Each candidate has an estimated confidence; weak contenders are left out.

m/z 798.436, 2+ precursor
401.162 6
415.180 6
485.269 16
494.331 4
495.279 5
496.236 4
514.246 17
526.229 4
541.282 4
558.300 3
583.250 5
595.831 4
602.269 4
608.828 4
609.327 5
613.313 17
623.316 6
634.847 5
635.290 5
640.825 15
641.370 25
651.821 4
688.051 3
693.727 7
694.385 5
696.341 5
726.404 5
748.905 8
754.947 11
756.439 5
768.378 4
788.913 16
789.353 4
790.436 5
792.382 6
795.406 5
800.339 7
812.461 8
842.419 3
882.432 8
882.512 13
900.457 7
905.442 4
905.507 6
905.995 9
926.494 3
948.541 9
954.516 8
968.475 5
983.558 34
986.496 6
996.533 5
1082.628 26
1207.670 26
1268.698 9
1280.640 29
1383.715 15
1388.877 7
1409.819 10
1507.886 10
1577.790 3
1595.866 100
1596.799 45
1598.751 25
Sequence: GEVN(deam)LVKTTGLHAAGK
Confidence in the match: tentative
Observed mass: 1594.857 Da
Assignments: 983.558 is y10 | 1082.628 is y11 | 1409.819 is y14 | 401.162 is b4 | 514.246 is b5 | 613.313 is b6 | 496.236 is b5-18 | 926.494 is b9-17 | 1595.866 is precursor

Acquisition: Proteolysis was carried out with trypsin. MS instrument: timsTOF Pro | fragmentation: CID.